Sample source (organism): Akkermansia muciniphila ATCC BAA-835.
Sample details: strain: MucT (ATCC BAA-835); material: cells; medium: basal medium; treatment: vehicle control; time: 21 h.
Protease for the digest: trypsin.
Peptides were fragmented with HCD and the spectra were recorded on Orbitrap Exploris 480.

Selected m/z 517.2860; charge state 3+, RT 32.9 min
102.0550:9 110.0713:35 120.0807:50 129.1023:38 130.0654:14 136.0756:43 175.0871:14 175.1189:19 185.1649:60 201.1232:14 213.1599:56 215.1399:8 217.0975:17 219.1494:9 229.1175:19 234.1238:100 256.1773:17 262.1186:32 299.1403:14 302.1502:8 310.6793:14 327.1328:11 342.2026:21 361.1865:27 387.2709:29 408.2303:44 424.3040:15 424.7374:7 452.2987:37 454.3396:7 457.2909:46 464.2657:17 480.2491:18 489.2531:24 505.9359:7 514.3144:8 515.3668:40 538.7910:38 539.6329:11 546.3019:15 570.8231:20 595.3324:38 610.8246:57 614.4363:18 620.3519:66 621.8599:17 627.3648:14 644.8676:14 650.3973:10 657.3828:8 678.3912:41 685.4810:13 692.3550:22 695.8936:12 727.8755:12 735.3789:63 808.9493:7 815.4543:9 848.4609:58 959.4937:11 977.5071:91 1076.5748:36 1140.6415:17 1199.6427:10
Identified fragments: 457.2909 (y4) | 620.3519 (y5) | 310.6793 (y5++) | 735.3789 (y6) | 848.4609 (y7) | 424.7374 (y7++) | 977.5071 (y8) | 489.2531 (y8++) | 1076.5748 (y9) | 538.7910 (y9++) | 595.3324 (y10++) | 644.8676 (y11++) | 262.1186 (b2) | 361.1865 (b3) | 129.1023 (y1-H2O) | 959.4937 (y8-H2O) | 480.2491 (y8-H2O++) | 234.1238 (a2) | 185.1649 (internal VL-CO) | 201.1232 (internal VE-CO) | 213.1599 (internal VL) | 229.1175 (internal VE) | 342.2026 (internal LVE) | 102.0550 (immonium E) | 120.0807 (immonium F) | 136.0756 (immonium Y)
Best match: NFVLVELDYPRGK (prob. 99%)
PTMs: none; Elemental formula: C72H112N18O20; Calculated monoisotopic mass: 1548.8300 Da; Intensity explained: 59%; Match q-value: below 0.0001
Probably co-isolated: RVPVPEHIYEYAVKLVR/4 at m/z 517.80, with 175.1189 (y1) | 256.1773 (b2) | 387.2709 (y3) | 452.2987 (b4) | 515.3668 (y4) | 614.4363 (y5) | 678.3912 (b6) | 815.4543 (b7) | 1140.6415 (y9)